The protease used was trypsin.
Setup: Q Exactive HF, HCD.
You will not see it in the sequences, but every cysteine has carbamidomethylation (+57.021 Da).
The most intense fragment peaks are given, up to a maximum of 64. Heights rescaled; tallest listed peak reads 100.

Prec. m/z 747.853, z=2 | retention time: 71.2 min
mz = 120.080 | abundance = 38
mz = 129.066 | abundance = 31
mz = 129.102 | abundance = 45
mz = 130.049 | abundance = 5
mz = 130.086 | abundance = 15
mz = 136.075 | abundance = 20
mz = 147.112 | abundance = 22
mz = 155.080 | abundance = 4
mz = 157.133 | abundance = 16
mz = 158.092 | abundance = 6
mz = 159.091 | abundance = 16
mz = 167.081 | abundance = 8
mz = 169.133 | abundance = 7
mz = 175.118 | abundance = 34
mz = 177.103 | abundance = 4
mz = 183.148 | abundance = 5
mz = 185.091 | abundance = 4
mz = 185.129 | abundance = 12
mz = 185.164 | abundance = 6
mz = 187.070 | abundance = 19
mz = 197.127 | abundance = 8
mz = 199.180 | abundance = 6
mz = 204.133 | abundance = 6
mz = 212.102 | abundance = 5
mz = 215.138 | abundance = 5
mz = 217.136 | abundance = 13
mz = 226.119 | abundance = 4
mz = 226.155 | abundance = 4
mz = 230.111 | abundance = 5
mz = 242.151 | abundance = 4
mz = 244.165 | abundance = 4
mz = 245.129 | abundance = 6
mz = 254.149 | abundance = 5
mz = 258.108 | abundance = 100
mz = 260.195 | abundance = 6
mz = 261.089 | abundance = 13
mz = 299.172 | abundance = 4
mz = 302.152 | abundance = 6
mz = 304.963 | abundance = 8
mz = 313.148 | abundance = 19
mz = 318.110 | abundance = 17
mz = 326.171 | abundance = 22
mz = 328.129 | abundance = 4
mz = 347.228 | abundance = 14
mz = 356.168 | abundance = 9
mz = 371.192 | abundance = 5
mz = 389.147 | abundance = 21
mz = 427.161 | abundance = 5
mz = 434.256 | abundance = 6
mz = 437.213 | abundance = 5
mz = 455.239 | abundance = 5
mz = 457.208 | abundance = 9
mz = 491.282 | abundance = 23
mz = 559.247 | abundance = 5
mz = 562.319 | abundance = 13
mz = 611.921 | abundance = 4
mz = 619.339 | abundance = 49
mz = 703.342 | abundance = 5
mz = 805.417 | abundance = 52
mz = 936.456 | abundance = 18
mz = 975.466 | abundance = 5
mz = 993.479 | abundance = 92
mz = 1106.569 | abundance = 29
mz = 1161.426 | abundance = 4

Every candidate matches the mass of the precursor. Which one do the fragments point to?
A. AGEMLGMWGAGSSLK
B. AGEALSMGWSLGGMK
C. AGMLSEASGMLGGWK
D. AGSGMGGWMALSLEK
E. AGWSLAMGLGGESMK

Answer: A (AGEMLGMWGAGSSLK).

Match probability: 99%
Annotation: 147.112 y1; 260.195 y2; 347.228 y3; 434.256 y4; 491.282 y5; 562.319 y6; 619.339 y7; 805.417 y8; 936.456 y9; 993.479 y10; 1106.569 y11; 129.066 b2; 258.108 b3; 389.147 b4; 559.247 b6; 129.102 y1-18; 130.086 y1-17; 975.466 y10-18; 230.111 a3; 187.070 internal-GE; 217.136 internal-ML-28; 245.129 internal-ML; 261.089 internal-EM; 302.152 internal-MLG; 318.110 internal-GEM; 159.091 imm. W